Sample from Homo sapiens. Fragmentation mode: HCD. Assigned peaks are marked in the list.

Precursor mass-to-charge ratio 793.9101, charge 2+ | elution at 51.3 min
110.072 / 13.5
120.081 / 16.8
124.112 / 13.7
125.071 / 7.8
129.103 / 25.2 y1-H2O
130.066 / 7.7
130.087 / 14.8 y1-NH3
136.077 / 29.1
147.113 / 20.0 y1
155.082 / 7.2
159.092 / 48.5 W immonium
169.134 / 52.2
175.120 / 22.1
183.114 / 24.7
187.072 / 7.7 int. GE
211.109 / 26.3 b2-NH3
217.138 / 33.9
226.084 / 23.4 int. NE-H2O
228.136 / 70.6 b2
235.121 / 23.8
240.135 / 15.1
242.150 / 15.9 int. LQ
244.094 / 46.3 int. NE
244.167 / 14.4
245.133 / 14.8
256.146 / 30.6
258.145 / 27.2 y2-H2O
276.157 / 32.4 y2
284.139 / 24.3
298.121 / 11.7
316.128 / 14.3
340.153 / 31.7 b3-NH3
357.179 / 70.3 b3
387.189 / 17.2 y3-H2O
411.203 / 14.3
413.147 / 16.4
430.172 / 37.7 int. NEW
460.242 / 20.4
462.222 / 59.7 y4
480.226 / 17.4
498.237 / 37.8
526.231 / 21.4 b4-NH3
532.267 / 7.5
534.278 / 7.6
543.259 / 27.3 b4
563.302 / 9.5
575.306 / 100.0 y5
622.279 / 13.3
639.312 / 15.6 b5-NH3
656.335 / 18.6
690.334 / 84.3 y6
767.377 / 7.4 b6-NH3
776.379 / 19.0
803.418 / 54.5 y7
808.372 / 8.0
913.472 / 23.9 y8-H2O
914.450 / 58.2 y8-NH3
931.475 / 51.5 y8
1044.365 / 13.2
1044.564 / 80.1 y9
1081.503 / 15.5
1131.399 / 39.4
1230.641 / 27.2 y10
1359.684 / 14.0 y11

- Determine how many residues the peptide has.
  The peptide is 13 residues long.

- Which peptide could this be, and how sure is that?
  INEWLQIDLGEEK
Est. probability: 0.99